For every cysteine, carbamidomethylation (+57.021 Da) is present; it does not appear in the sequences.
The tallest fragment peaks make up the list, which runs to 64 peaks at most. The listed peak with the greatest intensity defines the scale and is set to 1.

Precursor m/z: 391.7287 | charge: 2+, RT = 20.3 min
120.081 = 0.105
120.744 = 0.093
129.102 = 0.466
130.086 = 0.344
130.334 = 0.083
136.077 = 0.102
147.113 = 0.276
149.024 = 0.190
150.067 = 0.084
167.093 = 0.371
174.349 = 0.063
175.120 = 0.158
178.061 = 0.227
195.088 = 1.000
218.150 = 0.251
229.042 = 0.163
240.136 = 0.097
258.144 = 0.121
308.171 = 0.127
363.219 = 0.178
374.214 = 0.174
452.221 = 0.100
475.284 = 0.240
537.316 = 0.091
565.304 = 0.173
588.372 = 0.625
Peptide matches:
- GHLSGLAK (very strong, 99%)
PTMs: none
Elemental formula: C34H59N11O10
Bond coverage: 6 of 7
From protein: Plectin (PLEC, Q15149)
Explained peaks: y1 147.113 | y2 218.150 | y5 475.284 | y6 588.372 | y7(2+) 363.219 | b2 195.088 | b3 308.171 | b5 452.221 | b6 565.304 | y1-H2O 129.102 | y1-NH3 130.086 | a2 167.093 | a6 537.316 | int LSG-H2O 240.136 | int LSG 258.144

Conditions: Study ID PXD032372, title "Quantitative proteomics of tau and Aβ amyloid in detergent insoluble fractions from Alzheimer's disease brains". Derived from Homo sapiens. enzyme=trypsin. Instrument = Orbitrap Eclipse; fragmentation = HCD.